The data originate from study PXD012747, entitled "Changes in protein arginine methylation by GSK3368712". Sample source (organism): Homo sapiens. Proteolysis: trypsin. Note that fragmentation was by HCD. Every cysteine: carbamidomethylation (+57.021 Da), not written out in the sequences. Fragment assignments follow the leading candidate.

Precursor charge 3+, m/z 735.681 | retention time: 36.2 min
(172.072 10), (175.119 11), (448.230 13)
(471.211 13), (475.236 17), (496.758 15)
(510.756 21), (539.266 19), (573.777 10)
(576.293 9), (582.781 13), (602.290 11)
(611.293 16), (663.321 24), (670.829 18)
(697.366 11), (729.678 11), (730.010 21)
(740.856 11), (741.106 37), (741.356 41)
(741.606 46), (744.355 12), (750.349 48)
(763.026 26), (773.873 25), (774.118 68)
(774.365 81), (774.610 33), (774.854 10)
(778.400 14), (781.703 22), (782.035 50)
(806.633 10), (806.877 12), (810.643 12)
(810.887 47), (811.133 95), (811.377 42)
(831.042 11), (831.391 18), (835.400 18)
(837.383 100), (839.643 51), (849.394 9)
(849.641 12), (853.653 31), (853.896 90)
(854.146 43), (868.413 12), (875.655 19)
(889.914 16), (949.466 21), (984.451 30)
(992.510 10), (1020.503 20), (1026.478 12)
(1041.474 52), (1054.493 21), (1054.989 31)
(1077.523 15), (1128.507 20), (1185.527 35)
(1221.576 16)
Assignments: y1 +R 175.119; y3 +SW 448.230; y4 +Q 576.293; y5 +S 663.321; y6 +S 750.349; y7 +S 837.383; y8 +F 984.451; y9 +G 1041.474; y10 +S 1128.507; y11 +G 1185.527; y21^2+ 1054.493; b4 471.211; b7 +PPL 778.400; b10 +GGG 949.466; b10^2+ 475.236; b11 +A 1020.503; b11^2+ 510.756; b12 +G 1077.523; b12^2+ 539.266; b13^2+ +S 582.781; b14 +G 1221.576; b14^2+ 611.293; b13-H2O^2+ 573.777; b14-H2O^2+ 602.290; a11 992.510; p-H2O^3+ 729.678; p-NH3^3+ 730.010; int(GGG) 172.072; y21^2+ isotope 1054.989
Rank 1: PGCRPPLGGGAGSGFSSSQSWR [confident]
Mods: only the fixed ones
Theoretical neutral mass: 2204.0181 Da
Explained intensity: 38%
Backbone bonds with an ion: 14 of 21
From protein: Zinc finger C3H1 domain-containing protein (ZFC3H1, O60293)
Order taken from the database: G2-R4, P5-L7, S20-W21